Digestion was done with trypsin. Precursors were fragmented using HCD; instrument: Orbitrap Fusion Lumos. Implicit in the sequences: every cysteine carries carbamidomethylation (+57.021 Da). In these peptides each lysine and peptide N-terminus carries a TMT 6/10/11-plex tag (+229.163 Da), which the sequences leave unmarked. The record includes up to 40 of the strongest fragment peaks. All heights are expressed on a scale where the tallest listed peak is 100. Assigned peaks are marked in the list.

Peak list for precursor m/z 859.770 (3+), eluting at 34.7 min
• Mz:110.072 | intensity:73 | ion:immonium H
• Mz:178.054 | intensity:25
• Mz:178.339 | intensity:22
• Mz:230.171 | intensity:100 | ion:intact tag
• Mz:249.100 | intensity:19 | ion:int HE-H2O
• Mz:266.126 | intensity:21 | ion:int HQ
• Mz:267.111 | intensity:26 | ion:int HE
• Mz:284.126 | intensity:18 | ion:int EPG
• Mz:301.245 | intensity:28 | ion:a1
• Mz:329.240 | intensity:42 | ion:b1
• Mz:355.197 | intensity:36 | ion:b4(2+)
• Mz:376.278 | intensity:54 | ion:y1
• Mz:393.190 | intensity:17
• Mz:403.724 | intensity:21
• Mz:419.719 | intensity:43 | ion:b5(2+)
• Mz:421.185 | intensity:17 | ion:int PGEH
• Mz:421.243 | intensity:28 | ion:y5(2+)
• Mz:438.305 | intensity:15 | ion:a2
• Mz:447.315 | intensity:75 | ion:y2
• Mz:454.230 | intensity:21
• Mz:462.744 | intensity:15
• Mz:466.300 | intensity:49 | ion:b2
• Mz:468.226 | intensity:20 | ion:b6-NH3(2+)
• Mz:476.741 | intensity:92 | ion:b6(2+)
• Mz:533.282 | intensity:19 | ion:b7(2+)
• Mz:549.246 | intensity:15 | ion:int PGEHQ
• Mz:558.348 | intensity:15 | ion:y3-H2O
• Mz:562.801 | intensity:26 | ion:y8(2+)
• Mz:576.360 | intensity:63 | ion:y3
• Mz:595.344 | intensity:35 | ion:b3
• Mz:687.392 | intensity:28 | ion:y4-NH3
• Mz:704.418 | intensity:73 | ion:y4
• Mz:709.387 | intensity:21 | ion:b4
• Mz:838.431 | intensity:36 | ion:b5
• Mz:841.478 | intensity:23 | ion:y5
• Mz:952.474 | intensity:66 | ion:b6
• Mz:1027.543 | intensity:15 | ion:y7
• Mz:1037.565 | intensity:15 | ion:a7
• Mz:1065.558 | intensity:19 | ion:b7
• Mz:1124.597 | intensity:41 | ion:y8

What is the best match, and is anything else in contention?
1) VHENENIGTTEPGEHQEAK (99%)

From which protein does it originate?
SPARC-like protein 1 (SPARCL1, Q14515, Homo sapiens), residues 390 to 408.

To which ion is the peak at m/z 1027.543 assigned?
The signal at m/z 1027.543 corresponds to y7, namely the last 7 residues (GEHQEAK), charge 1+.

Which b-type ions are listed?
b1, b2, b3, b4, b5, b6 and b7.